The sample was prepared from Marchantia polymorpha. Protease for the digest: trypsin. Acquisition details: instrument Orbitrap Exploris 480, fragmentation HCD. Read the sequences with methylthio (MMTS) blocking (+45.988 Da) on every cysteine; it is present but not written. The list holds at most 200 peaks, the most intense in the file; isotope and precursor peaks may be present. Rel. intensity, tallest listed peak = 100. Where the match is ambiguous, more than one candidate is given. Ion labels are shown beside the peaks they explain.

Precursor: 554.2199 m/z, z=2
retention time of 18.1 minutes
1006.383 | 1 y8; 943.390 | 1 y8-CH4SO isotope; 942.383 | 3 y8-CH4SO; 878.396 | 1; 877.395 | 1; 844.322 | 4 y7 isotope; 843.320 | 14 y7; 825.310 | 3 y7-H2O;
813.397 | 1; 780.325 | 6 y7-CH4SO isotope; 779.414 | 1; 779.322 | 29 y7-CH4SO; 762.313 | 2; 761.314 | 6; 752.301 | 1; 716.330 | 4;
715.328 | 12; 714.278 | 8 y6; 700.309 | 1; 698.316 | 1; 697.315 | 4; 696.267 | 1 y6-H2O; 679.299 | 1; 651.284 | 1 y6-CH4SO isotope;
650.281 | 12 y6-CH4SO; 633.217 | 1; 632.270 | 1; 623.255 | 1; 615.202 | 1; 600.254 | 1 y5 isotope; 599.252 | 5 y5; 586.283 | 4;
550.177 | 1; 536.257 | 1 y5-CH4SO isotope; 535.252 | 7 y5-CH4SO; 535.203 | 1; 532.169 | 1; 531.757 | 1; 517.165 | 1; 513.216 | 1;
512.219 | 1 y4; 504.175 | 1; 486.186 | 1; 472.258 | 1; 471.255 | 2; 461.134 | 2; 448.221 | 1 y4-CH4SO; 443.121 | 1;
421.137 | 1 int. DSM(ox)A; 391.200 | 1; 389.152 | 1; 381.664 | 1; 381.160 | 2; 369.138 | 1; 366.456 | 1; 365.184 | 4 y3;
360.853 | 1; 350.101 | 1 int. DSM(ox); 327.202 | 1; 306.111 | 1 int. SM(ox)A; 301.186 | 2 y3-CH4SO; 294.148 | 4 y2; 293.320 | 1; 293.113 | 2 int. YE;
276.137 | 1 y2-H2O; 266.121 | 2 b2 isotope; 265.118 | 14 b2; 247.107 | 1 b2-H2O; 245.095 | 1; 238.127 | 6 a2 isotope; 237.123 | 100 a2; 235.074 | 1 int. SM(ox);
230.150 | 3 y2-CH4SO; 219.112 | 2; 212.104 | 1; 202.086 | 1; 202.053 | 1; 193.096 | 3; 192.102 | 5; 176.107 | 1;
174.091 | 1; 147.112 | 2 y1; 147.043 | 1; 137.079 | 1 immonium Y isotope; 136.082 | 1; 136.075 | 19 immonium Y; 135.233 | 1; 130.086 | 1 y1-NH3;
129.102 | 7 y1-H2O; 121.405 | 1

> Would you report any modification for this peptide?
Yes, oxidation on M6 and oxidation on M8.

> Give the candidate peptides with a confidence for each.
TYEDSM(ox)AM(ox)K (99%)